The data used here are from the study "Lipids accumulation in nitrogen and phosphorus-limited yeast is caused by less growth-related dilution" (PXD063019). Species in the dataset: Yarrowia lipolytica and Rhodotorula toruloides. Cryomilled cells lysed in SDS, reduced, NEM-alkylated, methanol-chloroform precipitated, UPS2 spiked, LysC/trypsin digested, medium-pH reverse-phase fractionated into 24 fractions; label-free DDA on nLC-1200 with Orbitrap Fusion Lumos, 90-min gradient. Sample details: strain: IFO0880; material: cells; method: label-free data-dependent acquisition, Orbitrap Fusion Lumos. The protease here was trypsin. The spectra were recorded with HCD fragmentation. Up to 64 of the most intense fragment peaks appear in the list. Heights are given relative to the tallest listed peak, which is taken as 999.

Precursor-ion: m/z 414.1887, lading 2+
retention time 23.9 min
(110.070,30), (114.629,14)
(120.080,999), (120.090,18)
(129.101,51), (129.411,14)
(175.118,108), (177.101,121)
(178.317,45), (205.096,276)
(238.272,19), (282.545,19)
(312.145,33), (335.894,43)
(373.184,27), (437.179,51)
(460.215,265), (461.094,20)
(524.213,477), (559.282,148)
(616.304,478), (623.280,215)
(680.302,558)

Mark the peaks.
y1 +R = 175.118, y3 +M[Oxidation]D = 437.179, y4 +S = 524.213, y5 +V = 623.280, y5++ = 312.145, y6 +G = 680.302, b2 +FG = 205.096, y4-CH4SO = 460.215, y5-CH4SO = 559.282, y6-CH4SO = 616.304, b4-H2O = 373.184, a2 = 177.101, imm. F = 120.080

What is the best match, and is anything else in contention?
FGVSM[Oxidation]DR
Probability: 99%

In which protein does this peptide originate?
Ribosomal protein S35, mitochondrial protein (Rt10032_c02g1074, A0A511K9J9, Rhodotorula toruloides), residues 146 to 152; number of other genes with the same peptide: 2.

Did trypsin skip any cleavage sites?
It has none.